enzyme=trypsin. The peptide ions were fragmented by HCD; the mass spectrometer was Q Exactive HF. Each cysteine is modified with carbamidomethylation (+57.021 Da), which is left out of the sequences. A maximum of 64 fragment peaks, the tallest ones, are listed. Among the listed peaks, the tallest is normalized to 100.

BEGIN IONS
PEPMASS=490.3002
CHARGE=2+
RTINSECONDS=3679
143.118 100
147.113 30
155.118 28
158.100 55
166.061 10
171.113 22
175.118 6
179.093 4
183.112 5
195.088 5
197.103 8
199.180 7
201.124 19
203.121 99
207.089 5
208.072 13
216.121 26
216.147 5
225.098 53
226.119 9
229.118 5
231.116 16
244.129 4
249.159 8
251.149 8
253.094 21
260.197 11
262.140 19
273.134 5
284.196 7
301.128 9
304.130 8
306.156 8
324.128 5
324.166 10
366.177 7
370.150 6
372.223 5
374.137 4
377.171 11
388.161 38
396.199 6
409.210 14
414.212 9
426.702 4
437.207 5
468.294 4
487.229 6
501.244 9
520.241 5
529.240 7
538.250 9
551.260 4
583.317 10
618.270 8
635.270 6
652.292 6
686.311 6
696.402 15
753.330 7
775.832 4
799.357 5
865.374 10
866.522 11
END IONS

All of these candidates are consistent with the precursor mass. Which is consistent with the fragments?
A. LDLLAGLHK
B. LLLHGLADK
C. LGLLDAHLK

C, i.e. LGLLDAHLK.

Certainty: 99%
What each peak is: 143.12: a2, 147.11: y1, 171.11: b2, 696.40: y6, 260.20: y2, 866.52: y8, 583.32: y5, 284.20: b3, 324.13: int DAH, 468.29: y4